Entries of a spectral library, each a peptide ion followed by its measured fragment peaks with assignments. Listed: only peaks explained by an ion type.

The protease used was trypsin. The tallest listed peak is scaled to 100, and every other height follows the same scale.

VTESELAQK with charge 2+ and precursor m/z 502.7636
  {84.044, 4%} <E-H2O immonium>
  {84.081, 5%} <K-NH3 immonium>
  {86.096, 11%} <L/I immonium>
  {101.070, 19%} <Q immonium>
  {147.110, 4%} <y1+>
  {173.125, 2%} <a2+>
  {258.141, 100%} <y2-NH3+>
  {275.168, 70%} <y2+>
  {804.400, 6%} <y7+>
  {905.465, 3%} <y8+>
Conf.: probable, 90%

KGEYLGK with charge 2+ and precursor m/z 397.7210
  {84.081, 10%} <K-NH3 immonium>
  {129.100, 8%} <y1-H2O+>
  {136.077, 2%} <Y immonium>
  {147.112, 3%} <y1+>
  {186.123, 8%} <b2+>
  {204.131, 6%} <y2+>
  {298.135, 3%} <b3-NH3+>
  {315.161, 1%} <b3+>
  {317.219, 4%} <y3+>
  {388.717, 1%} <parent-H2O++>
  {450.231, 2%} <a4+>
  {461.209, 3%} <b4-NH3+>
  {478.229, 3%} <b4+>
  {480.288, 2%} <y4+>
  {591.312, 1%} <b5+>
  {609.322, 2%} <y5+>
  {630.321, 1%} <b6-H2O+>
  {648.332, 5%} <b6+>
  {666.341, 33%} <y6+>
  {794.436, 100%} <parent+>
Conf.: secure, 99%